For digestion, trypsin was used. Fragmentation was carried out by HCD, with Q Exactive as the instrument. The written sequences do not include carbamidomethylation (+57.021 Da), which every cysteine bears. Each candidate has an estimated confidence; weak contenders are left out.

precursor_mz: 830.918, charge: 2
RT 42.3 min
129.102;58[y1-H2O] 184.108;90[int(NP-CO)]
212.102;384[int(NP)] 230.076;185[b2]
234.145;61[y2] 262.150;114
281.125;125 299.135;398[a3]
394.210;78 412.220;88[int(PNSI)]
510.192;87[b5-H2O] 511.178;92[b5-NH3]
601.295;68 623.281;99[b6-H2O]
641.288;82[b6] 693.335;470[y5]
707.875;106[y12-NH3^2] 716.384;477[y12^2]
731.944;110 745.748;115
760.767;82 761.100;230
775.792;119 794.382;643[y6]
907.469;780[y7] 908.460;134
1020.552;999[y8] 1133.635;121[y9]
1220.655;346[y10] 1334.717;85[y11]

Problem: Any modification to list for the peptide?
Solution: Yes, the peptide carries a diglycine remnant of ubiquitin on K12.

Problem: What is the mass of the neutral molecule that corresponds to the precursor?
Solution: In daltons, 1659.821, from (m/z − 1.00728) × 2.

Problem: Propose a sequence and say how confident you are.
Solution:
- DNPNSILLTGCK(+114.04)SK, probability 99%

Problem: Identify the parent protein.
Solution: Protein mono-ADP-ribosyltransferase PARP14 (Parp14, Q2EMV9), residues 707 to 720.

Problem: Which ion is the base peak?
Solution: mz=1020.552; ion=y8; description=the last 8 residues (LLTGCKSK), charge 1+

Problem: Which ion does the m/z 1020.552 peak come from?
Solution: mz=1020.552; ion=y8; description=the last 8 residues (LLTGCKSK), charge 1+

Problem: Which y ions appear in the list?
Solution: y2, y5, y6, y7, y8, y9, y10, y11 and y12.